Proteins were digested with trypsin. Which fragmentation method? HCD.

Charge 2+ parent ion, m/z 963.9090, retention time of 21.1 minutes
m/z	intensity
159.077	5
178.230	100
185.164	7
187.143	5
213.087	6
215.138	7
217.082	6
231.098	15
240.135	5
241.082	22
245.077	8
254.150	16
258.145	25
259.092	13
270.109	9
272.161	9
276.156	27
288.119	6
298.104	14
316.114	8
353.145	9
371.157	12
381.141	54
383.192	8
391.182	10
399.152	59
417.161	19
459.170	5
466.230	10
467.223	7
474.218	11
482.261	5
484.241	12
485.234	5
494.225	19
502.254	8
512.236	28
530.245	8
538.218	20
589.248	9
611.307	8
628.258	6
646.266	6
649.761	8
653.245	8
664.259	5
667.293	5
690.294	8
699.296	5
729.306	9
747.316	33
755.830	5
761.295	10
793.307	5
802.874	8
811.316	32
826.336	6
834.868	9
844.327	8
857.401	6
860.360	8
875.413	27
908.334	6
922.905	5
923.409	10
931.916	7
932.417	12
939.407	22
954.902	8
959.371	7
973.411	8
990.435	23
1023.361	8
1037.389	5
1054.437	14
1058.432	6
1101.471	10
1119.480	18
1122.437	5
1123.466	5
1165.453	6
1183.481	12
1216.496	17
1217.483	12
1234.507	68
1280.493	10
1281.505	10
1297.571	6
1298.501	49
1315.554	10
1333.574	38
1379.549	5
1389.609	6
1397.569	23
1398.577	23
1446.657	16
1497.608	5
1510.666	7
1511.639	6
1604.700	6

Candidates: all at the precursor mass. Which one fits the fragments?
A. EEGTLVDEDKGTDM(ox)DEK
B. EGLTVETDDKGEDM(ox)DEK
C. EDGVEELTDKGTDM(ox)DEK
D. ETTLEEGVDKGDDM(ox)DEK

A, i.e. EEGTLVDEDKGTDM(ox)DEK.

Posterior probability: 99%
Annotated peaks: 159.077 (int. GT) | 187.143 (int. TL-CO) | 215.138 (int. TL) | 217.082 (int. TD) | 231.098 (a2) | 241.082 (b2-H2O) | 245.077 (int. DE) | 254.150 (int. GTL-H2O) | 258.145 (y2-H2O) | 259.092 (b2) | 272.161 (int. GTL) | 276.156 (y2) | 288.119 (a3) | 298.104 (b3-H2O) | 316.114 (b3) | 391.182 (y3) | 399.152 (b4-H2O) | 417.161 (b4) | 459.170 (int. VDED) | 474.218 (y4-CH4SO) | 502.254 (a5) | 512.236 (b5-H2O) | 530.245 (b5) | 538.218 (y4) | 589.248 (y5-CH4SO) | 611.307 (b6-H2O) | 649.761 (y11++) | 653.245 (y5) | 667.293 (y12-CH4SO++) | 690.294 (y12-H2O++) | 699.296 (y12++) | 747.316 (y13-NH3++) | 755.830 (y13++) | 793.307 (y7-H2O) | 811.316 (y7) | 826.336 (b15++) | 834.868 (y15++) | 875.413 (y8-CH4SO) | 931.916 (p-CH4SO++) | 932.417 (p-CH4SO++ isotope) | 939.407 (y8) | 954.902 (p-H2O++) | 990.435 (y9-CH4SO) | 1054.437 (y9) | 1119.480 (y10-CH4SO) | 1183.481 (y10) | 1234.507 (y11-CH4SO) | 1280.493 (y11-H2O) | 1281.505 (y11-H2O isotope) | 1298.501 (y11) | 1333.574 (y12-CH4SO) | 1379.549 (y12-H2O) | 1389.609 (b13) | 1397.569 (y12) | 1398.577 (y12 isotope) | 1446.657 (y13-CH4SO) | 1510.666 (y13)